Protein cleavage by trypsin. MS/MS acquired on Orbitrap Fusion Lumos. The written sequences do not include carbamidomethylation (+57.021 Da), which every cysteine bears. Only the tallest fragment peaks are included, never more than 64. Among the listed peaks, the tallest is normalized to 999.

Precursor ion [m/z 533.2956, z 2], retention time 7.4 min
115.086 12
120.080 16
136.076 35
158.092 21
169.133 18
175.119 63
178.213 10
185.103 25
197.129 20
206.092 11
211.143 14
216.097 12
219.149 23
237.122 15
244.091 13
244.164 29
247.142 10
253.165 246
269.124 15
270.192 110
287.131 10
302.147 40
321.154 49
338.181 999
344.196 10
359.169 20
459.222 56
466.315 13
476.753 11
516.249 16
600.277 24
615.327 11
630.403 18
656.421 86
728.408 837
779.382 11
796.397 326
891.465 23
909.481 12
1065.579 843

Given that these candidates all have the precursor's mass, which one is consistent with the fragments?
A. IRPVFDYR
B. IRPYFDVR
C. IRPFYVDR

IRPVFDYR (A).

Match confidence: confident, 99%
Interpreted peaks:
175.119 y1+
338.181 y2+
600.277 y4+
796.397 y6+
476.753 y7++
270.192 b2+
466.315 b4+
728.408 b6+
891.465 b7+
158.092 y1-NH3+
321.154 y2-NH3+
253.165 b2-NH3+
1065.579 prec+
169.133 int PV-CO
197.129 int PV
219.149 int VF-CO
247.142 int VF
344.196 int PVF
459.222 int PVFD
120.080 Imm-F
136.076 Imm-Y